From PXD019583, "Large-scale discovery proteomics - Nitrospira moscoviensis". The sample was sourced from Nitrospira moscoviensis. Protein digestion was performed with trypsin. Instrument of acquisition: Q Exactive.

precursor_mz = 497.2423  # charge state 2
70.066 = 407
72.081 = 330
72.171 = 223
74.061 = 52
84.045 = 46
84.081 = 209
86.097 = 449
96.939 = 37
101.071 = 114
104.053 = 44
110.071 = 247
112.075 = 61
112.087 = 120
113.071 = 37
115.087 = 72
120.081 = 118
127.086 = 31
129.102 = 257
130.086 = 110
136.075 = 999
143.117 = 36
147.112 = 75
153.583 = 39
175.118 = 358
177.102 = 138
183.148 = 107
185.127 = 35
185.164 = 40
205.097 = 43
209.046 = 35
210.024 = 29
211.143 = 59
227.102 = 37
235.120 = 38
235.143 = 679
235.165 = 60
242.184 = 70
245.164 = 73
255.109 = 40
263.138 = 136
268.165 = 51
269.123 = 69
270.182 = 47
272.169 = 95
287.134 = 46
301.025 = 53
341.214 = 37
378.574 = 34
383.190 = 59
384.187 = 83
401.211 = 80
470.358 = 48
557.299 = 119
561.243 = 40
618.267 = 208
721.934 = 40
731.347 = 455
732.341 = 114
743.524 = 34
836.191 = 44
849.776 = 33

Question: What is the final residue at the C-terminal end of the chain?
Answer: R (arginine).

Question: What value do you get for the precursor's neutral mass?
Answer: From (m/z − 1.00728) × 2 we get 992.470 Da.

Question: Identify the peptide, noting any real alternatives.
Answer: YVLGC[Carbamidomethyl]PER
Match confidence: almost certain, 99%
Alternatives: none

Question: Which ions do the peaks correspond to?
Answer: 70.066 imm(P), 72.081 imm(V), 84.045 imm(E-H2O), 86.097 imm(L/I), 112.087 imm(R-NH3), 136.075 imm(Y), 175.118 y1, 227.102 internal PE, 235.143 a2, 263.138 b2, 270.182 internal VLG, 287.134 y2-NH3, 384.187 y3-NH3, 401.211 y3, 561.243 y4, 618.267 y5, 731.347 y6

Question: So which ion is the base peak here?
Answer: The annotation at m/z 136.075 is imm(Y), which stands for the immonium ion of tyrosine.